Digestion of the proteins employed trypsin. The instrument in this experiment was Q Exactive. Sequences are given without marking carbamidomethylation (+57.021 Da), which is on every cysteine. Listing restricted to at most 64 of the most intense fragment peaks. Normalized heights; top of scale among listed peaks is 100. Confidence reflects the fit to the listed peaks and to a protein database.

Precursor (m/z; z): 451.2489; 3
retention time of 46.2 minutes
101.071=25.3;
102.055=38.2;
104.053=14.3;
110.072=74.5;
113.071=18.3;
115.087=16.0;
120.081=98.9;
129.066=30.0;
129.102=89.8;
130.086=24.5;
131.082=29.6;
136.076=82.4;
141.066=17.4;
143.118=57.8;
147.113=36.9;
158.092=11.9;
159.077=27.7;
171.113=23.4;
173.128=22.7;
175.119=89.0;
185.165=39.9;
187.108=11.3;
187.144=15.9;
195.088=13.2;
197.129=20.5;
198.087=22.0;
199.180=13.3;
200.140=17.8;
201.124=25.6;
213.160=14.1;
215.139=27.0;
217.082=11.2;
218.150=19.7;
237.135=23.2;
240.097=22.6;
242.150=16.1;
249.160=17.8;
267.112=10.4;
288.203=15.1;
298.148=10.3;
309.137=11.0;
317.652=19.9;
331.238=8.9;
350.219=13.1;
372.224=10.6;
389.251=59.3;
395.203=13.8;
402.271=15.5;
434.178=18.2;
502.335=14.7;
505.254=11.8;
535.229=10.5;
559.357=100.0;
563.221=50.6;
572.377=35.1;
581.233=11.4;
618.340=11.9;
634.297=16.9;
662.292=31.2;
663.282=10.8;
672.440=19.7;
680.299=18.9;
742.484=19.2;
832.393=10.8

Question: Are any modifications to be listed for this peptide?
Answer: No reportable modification.

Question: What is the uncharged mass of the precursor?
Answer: Using (m/z − 1.00728) × 3, the mass is 1350.725 Da.

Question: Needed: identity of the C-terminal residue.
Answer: R (arginine).

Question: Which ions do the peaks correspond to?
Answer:
y1 +R: 175.119
y2 +L: 288.203
y3 +T: 389.251
y4 +I: 502.335
y5 +G: 559.357
y6 +I: 672.440
b5: 581.233
b6 +V: 680.299
y1-NH3: 158.092
y3-NH3: 372.224
b2-H2O: 240.097
b4-H2O: 434.178
b5-H2O: 563.221
b6-H2O: 662.292
b8-H2O: 832.393
a1: 102.055
imm. Q: 101.071
imm. H: 110.072

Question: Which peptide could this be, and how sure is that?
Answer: EQGHEVIGITLR (firm)

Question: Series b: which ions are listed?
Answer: b5 and b6.

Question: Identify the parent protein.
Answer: tRNA-specific 2-thiouridylase MnmA (mnmA, Q1D6N0), residues 22 to 33.

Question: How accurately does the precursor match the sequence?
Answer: The error is -0.5 ppm relative to the theoretical m/z of 451.2491.